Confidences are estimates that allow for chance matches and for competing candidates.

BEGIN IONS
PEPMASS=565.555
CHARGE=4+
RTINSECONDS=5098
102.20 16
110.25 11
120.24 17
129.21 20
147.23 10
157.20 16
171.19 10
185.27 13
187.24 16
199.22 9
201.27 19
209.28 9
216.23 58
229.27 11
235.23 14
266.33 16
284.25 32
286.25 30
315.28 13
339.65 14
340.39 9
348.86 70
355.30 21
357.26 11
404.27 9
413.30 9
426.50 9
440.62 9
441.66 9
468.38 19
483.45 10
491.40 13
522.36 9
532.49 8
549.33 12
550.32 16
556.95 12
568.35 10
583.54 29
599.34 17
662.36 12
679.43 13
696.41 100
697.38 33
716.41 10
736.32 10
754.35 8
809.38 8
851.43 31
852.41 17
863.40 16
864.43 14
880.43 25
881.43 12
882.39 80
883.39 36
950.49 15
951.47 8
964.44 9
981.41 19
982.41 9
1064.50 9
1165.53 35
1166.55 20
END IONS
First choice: TNVPHIFAIGDIVGQ[Deamidated]PMLAHK
Chance of being right: 0.98
Other candidates: none found
Formula: C103H163N27O28S; Calculated mass: 2258.1882 Da; Explained intensity: 63%; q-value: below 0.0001; Neutral mass: 2258.191 Da
Identified fragments:
  110.25 imm H
  120.24 imm F
  129.21 y1-H2O+
  147.23 y1+
  216.23 b2+
  284.25 y2+
  315.28 b3+
  348.86 y6++
  355.30 y3+
  413.30 y7++
  468.38 y4+
  491.40 y9++
  549.33 b5+
  583.54 b11++
  599.34 y5+
  662.36 b6+
  679.43 y6-NH3+
  696.41 y6+
  697.38 y6+ isotope
  809.38 b7+
  863.40 b8-NH3+
  880.43 b8+
  881.43 b8+ isotope
  882.39 y8+
  883.39 y8+ isotope
  981.41 y9+
  982.41 y9+ isotope
  1165.53 b11+
  1166.55 b11+ isotope

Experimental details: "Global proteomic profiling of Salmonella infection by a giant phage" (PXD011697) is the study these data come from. Sample origin: Salmonella phage SPN3US. Conditions of this sample: material: cells; medium: M9CA medium with glucose. The proteins had been digested by trypsin. The instrument used was Orbitrap Fusion Lumos. Fragment masses are of low resolution, good to about 0.5 m/z.